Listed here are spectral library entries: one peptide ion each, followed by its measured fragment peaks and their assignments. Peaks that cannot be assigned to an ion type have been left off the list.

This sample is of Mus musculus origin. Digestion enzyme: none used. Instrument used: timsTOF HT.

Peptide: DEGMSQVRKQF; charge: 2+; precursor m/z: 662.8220
1. 217.082[11%] [a2]
2. 302.097[88%] [b3]
3. 403.241[15%] [y6(2+)]
4. 433.147[19%] [b4]
5. 502.161[11%] [b5-H2O]
6. 512.270[14%] [y8(2+)]
7. 531.777[15%] [y9-H2O(2+)]
8. 540.785[100%] [y9(2+)]
9. 571.278[20%] [b10-H2O(2+)]
10. 578.342[19%] [y4]
11. 580.282[82%] [b10(2+)]
12. 605.311[67%] [y10(2+)]
13. 653.813[31%] [parent-H2O(2+)]
14. 654.309[86%] [parent-NH3(2+)]
15. 677.410[49%] [y5]
16. 788.434[10%] [y6-NH3]
17. 805.467[45%] [y6]
18. 875.474[26%] [y7-NH3]
19. 892.487[61%] [y7]
20. 903.394[12%] [b8]
21. 1080.554[20%] [y9]
Confidence in the match: confident